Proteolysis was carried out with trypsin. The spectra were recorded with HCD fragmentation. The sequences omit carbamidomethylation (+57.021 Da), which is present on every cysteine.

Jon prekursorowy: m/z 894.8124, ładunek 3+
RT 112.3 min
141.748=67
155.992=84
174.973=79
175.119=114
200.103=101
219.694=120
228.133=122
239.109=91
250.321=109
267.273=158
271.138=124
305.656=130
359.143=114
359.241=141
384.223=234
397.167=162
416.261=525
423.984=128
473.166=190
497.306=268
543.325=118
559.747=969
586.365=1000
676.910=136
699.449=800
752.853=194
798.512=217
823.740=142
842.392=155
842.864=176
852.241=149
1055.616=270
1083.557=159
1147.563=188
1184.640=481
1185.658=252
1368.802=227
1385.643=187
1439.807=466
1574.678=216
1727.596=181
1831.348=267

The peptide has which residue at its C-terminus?
Arginine [R].

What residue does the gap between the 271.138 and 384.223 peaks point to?
Measured gap 113.085 versus residue mass 113.084: a match to leucine or isoleucine (L/I).

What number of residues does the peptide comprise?
Residue count: 26.

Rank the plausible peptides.
1. AAQLIGTCSQNVAAIQ(deam)EQVLGLGALR, probability 0.98

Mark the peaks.
175.12 y1, 359.24 y3, 416.26 y4, 586.37 y6, 699.45 y7, 798.51 y8, 1055.62 y10, 1184.64 y11, 1368.80 y13, 1439.81 y14, 271.14 b3, 384.22 b4, 497.31 b5, 200.10 int(AQ), 228.13 int(QV)

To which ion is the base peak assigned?
The ion y6 gives the peak at m/z 586.365; it corresponds to the last 6 residues (GLGALR), charge 1+.

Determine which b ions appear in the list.
b3, b4 and b5.

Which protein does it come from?
Hsp70-binding protein 1 (HSPBP1, Q9NZL4), residues 165 to 190.